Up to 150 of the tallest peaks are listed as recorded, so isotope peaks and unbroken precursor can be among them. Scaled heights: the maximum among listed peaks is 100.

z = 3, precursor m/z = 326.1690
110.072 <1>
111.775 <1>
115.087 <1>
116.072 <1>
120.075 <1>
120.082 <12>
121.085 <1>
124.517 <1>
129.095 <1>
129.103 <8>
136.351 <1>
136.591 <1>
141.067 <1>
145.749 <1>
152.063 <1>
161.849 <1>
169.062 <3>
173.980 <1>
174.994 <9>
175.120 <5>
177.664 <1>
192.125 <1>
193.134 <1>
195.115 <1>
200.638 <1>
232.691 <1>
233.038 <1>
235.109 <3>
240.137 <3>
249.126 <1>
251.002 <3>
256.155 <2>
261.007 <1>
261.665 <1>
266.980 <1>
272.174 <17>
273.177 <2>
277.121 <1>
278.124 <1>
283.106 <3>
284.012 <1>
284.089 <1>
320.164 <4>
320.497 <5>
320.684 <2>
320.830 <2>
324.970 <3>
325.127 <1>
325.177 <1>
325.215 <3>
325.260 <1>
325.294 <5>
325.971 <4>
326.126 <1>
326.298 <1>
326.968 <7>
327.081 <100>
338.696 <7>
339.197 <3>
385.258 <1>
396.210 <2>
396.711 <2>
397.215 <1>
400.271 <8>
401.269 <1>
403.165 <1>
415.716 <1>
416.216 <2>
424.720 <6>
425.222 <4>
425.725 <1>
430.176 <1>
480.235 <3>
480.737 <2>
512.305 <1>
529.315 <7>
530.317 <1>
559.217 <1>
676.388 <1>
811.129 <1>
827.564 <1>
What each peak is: {"272.174": "y2+", "120.082": "immonium F", "400.271": "y3+", "529.315": "y4+", "338.696": "y5++", "424.720": "y7++", "320.497": "p-NH3+++", "175.120": "y1+", "320.164": "p-H2O+++", "425.222": "y7++ isotope", "339.197": "y5++ isotope", "283.106": "b3-H2O+", "169.062": "b2-NH3+", "273.177": "y2+ isotope", "256.155": "y4-H2O++", "320.830": "p-NH3+++ isotope", "396.210": "y6++", "396.711": "y6++ isotope", "249.126": "int. FE-CO", "676.388": "y5+", "530.317": "y4+ isotope", "430.176": "b4-H2O+", "559.217": "b5-H2O+", "121.085": "immonium F isotope", "415.716": "y7-H2O++", "200.638": "y3++", "192.125": "y3-NH3++", "397.215": "y6++ 2nd isotope", "425.725": "y7++ 2nd isotope", "284.089": "b3-NH3+", "277.121": "int. FE", "136.591": "y2++"}
What it could be: {"QGDFEKPR": "99%"}
Mods: none; Formula: C42H65N13O14; Intensity explained: 37%; Bond coverage: 7 of 7; From protein: Epidermal growth factor receptor kinase substrate 8 (EPS8, Q12929); Location: 243-250; Taxon: Homo sapiens; Precursor neutral mass: 975.485 Da; Residues whose order the peaks leave open: none

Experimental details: Source organism: Homo sapiens. Method used for fragmentation: HCD.